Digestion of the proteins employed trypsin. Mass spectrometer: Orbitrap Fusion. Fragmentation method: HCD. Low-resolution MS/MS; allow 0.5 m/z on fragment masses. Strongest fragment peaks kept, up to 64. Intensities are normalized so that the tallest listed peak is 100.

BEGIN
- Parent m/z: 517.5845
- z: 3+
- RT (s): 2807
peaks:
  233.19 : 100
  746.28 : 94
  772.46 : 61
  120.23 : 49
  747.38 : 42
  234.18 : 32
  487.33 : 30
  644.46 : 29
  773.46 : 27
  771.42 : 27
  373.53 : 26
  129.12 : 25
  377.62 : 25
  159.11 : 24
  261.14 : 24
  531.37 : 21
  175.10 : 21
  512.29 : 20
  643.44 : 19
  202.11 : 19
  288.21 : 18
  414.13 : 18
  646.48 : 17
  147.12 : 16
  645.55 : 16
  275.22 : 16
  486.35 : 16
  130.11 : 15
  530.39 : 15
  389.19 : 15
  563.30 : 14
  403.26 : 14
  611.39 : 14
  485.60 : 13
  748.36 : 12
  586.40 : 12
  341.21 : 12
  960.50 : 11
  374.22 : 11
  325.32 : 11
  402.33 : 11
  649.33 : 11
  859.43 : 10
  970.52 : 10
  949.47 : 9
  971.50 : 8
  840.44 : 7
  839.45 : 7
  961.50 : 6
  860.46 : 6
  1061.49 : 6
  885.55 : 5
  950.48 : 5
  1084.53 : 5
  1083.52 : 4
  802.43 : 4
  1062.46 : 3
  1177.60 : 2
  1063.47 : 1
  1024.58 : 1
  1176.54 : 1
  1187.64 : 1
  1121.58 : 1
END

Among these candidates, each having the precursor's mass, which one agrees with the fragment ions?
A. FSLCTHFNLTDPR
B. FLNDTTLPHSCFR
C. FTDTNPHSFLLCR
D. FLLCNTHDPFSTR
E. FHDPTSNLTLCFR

FLNDTTLPHSCFR, labeled B. Looking at matched b and y ions, we get 3 for A, 14 for B, 3 for C, 7 for D and 2 for E.

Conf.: almost certain
Ion assignments: y1 = 175.10; y4 = 512.29; y5 = 649.33; y5++ = 325.32; y6 = 746.28; y6++ = 373.53; y7 = 859.43; y8 = 960.50; y9 = 1061.49; y9++ = 531.37; y10 = 1176.54; b2 = 261.14; b7++ = 403.26; b8-NH3 = 885.55; a2 = 233.19; F immonium = 120.23; y6 M+1 = 747.38; y7 M+1 = 860.46; y8 M+1 = 961.50; y9 M+1 = 1062.46